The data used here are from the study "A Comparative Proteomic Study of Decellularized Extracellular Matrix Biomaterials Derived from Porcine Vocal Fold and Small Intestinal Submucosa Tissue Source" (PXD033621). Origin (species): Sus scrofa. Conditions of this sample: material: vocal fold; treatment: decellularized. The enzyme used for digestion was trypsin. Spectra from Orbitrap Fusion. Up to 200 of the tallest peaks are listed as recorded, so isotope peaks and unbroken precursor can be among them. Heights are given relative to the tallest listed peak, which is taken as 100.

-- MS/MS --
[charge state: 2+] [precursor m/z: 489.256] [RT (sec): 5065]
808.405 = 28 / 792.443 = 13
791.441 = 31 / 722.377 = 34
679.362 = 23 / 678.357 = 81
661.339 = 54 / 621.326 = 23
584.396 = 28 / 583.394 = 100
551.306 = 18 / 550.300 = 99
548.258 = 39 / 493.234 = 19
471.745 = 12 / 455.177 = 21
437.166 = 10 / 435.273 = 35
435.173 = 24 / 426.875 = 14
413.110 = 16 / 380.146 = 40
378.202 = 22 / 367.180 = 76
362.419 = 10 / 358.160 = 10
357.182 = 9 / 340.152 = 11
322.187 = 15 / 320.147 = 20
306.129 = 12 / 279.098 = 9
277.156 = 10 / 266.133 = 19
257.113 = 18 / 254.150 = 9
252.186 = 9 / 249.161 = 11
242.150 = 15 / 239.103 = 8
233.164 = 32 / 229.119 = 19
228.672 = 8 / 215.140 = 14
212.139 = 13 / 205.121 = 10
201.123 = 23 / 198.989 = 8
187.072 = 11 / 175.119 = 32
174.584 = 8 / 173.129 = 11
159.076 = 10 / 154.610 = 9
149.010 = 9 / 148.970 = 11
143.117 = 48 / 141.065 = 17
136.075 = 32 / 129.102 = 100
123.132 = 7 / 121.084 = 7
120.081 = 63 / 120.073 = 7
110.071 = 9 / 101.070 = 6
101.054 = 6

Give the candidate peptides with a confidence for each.
ADLQDLFR [almost certain]

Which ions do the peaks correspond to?
ion	m/z
immonium Q	101.070
immonium F	120.081
immonium F isotope	121.084
a2	159.076
y1	175.119
b2	187.072
y2	322.187
y3	435.273
y4	550.300
y4 isotope	551.306
y5	678.357
y5 isotope	679.362
y6	791.441
y6 isotope	792.443

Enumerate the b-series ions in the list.
b2.

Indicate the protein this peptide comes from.
Carnitine O-palmitoyltransferase 1, muscle isoform (CPT1B, Q8HY46), residues 627 to 634; the same sequence is also encoded elsewhere (other genes: 2).